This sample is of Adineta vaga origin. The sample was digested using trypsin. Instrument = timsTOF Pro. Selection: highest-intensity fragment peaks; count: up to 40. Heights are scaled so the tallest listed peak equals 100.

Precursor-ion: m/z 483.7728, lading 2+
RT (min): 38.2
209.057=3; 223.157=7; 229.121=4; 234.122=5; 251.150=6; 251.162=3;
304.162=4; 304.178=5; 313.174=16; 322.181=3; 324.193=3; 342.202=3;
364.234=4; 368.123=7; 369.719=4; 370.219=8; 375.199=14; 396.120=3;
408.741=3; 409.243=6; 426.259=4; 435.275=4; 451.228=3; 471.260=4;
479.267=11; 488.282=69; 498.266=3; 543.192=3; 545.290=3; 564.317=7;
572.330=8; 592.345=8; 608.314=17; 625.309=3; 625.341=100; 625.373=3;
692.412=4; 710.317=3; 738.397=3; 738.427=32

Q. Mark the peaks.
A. int. IH-28 at 223.157 | b2 at 229.121 | int. IH at 251.150 | y2 at 304.162 | y5^2 at 313.174 | b3-18 at 324.193 | b3 at 342.202 | int. LIH at 364.234 | y6^2 at 369.719 | y3 at 375.199 | y7^2 at 426.259 | int. IHLA at 435.275 | int. HLAE at 451.228 | y4-17 at 471.260 | b4 at 479.267 | y4 at 488.282 | b5 at 592.345 | y5-17 at 608.314 | y5 at 625.341 | y6 at 738.427

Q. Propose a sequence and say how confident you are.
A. DLIHLAER [99%]

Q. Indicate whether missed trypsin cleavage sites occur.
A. None were missed.

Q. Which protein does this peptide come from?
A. F-box domain-containing protein (OKA104_LOCUS4623, A0A818KVU1, Adineta steineri), residues 198 to 205 (not unique: other genes encoding it, 5).

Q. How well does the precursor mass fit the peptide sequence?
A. That is an error of +1.7 ppm, since the calculated m/z is 483.7720.

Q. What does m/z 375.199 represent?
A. The ion y3 accounts for m/z 375.199: the last 3 residues (AER), charge 1+.